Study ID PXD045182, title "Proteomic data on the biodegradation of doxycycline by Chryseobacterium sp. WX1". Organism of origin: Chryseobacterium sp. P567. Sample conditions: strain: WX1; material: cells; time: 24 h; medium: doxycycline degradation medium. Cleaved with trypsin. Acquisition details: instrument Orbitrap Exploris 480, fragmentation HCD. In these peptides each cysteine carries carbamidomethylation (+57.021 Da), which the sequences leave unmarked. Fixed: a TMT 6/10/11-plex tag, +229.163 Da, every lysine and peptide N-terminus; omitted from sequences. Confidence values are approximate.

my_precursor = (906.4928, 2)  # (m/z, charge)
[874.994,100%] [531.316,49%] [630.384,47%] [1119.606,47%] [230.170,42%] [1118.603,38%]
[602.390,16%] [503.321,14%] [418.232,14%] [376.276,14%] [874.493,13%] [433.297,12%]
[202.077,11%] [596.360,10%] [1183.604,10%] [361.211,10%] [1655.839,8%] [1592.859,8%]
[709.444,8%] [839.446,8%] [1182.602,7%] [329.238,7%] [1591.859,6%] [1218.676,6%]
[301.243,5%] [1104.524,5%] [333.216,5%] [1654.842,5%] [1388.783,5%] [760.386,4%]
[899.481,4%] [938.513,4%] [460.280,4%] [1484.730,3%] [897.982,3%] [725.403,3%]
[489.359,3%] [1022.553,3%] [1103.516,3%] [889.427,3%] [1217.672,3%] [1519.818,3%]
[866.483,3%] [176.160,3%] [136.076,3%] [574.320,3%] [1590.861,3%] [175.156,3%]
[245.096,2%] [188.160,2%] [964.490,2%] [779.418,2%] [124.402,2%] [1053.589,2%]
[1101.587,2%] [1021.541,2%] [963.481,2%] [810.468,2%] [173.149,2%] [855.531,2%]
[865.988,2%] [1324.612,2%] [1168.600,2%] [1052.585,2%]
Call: MGLVPM[Oxidation]VNEYGK [0.99]
Mods: oxidation on M6 | Formula: C75[13C]8H136N16[15N]2O22S2 | Calculated monoisotopic mass: 1810.9727 Da | Precursor error: -0.9 ppm
Fragment ions:
- b3, 531.316
- b4, 630.384
- y8-CH4SO iso1, 1119.606
- tag ion, 230.170
- y8-CH4SO, 1118.603
- a4, 602.390
- a3, 503.321
- b2, 418.232
- y1, 376.276
- parent-CH4SO(2+), 874.493
- y2, 433.297
- y3, 596.360
- y8 iso1, 1183.604
- b1, 361.211
- y5, 839.446
- y8, 1182.602
- a1, 333.216
- y6, 938.513
- parent-NH3(2+), 897.982
- y4, 725.403
- y9-CH4SO, 1217.672
- immonium Y, 136.076